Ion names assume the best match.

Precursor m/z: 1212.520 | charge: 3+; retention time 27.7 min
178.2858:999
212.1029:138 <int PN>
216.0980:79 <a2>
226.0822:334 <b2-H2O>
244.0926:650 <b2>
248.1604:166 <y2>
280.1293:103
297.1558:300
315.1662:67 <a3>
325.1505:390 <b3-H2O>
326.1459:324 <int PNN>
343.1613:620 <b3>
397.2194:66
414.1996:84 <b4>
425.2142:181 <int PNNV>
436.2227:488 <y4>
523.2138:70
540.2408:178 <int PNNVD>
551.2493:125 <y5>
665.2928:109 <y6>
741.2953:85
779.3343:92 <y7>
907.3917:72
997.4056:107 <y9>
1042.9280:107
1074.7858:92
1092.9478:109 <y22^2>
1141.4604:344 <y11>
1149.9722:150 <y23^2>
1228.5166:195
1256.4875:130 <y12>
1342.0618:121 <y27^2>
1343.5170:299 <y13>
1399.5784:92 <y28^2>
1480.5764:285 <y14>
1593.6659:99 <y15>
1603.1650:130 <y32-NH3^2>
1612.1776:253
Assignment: ENVAPNNVDNNGVNTGSGGTMLHSDGSSMNNDGMTK (prob. 99%)
Formula: C141H227N47O60S3
Intensity explained: 72%
Backbone bonds with an ion: 18 of 35
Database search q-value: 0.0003
Protein's organism: Escherichia coli

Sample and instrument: The origin of the sample is Escherichia coli. Recorded for this sample: run type: fraction series; strain: K12; material: affinity pull-down eluate from cell lysate; genotype: SPA-tagged nusG; treatment: anti-FLAG pull-down, bait NusG; extract: sulfo-SDA crosslinked tryptic peptides, peptide size exclusion fraction; fraction: SEC fraction 08. enzyme=trypsin. Acquired on Orbitrap Fusion Lumos.